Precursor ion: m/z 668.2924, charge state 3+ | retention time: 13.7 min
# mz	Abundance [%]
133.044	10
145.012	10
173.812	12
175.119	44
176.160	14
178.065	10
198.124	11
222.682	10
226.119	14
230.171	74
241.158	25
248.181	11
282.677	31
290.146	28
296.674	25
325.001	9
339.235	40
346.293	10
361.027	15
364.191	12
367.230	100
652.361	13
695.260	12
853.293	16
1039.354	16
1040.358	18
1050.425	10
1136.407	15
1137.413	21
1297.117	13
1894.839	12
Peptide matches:
* (tmt)-HPQTSSPGEC(cam)C(cam)QDDR (99%)
Elemental formula: C75[13C]4H124N25[15N]O31S2
Precursor error: +4.1 ppm
Share of listed intensity explained: 65%
Bonds covered: 7 of 14
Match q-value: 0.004
Protein match: Erbin (Erbin, Q80TH2)
Residues: 1204-1218
Organism: Mus musculus
Annotated peaks: 175.119: y1; 290.146: y2; 853.293: y6; 1039.354: y8; 1136.407: y9; 367.230: b1; 296.674: b3^2+; 339.235: a1; 198.124: int(PQ-CO); 226.119: int(PQ); 133.044: Imm-C(cam); 230.171: tag ion; 1040.358: y8 isotope; 1137.413: y9 isotope

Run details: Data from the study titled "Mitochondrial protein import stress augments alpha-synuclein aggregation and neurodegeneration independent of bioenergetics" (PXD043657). The specimen is from Mus musculus. Sample conditions: material: spinal cord, Triton X-100 insoluble fraction; extract: 0.5% Triton X-100 insoluble fraction. Digestion of the proteins employed trypsin. Spectra from Orbitrap Fusion Lumos.